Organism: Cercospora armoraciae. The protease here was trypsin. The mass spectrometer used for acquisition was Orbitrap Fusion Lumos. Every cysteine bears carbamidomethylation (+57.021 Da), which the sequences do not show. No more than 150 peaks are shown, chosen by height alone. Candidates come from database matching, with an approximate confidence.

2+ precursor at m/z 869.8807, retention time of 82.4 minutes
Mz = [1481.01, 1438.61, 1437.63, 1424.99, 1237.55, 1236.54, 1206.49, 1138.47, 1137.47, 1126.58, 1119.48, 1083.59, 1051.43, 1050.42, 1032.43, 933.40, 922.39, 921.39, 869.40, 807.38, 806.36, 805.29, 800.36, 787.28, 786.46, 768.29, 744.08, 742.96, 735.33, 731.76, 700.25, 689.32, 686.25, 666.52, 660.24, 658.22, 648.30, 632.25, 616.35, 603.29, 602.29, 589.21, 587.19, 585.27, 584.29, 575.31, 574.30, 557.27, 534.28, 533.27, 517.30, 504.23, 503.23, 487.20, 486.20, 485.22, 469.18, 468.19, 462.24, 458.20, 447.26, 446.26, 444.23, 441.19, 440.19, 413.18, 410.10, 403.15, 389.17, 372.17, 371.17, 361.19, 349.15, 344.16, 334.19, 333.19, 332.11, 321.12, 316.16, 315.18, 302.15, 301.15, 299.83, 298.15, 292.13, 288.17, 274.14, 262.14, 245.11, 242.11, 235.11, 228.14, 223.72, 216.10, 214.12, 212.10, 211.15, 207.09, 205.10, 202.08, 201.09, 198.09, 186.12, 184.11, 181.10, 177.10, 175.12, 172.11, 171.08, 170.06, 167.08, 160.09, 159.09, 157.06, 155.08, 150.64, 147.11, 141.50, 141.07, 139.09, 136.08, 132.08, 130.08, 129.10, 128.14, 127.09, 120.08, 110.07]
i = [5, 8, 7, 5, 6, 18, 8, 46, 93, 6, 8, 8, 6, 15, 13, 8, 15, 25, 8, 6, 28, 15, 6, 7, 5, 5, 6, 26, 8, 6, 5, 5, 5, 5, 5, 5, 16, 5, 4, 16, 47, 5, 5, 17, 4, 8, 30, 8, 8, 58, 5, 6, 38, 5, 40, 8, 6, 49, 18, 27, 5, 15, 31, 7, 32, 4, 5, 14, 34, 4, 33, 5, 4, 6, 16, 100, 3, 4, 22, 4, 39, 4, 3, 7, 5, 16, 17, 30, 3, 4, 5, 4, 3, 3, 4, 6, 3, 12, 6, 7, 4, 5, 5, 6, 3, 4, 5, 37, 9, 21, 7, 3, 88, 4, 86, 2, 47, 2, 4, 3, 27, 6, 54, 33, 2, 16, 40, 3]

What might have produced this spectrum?
PGFSNVSEDASDAEWK
Certainty: 99%
Next best: none found

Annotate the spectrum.
147.11,y1
333.19,y2
462.24,y3
533.27,y4
648.30,y5
735.33,y6
806.36,y7
921.39,y8
1137.47,y10
1236.54,y11
1437.63,y13
155.08,b2
302.15,b3
503.23,b5
689.32,b7
933.40,b9
1206.49,b12
129.10,y1-H2O
315.18,y2-H2O
444.23,y3-H2O
1032.43,y9-H2O
371.17,b4-H2O
485.22,b5-H2O
486.20,b5-NH3
584.29,b6-H2O
585.27,b6-NH3
800.36,b8-H2O
127.09,a2
177.10,internal GF-CO
186.12,internal NV-CO
201.09,internal AE
202.08,internal SN
205.10,internal GF
214.12,internal NV
235.11,internal FS
292.13,internal GFS
301.15,internal SNV
332.11,internal SED
349.15,internal FSN
403.15,internal SEDA
120.08,immonium F
159.09,immonium W
160.09,immonium W M+1
334.19,y2 M+1
372.17,b4-H2O M+1
487.20,b5-NH3 M+1
504.23,b5 M+1
534.28,y4 M+1
922.39,y8 M+1
1138.47,y10 M+1
1237.55,y11 M+1

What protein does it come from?
Glucose-methanol-choline oxidoreductase N-terminal domain-containing protein (CKM354_000878900, A0A9P3FFN3, Cercospora kikuchii), residues 497 to 512; it is shared, with other genes numbering 1.

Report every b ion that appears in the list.
b2, b3, b5, b7, b9 and b12.

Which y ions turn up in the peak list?
y1, y2, y3, y4, y5, y6, y7, y8, y10, y11 and y13.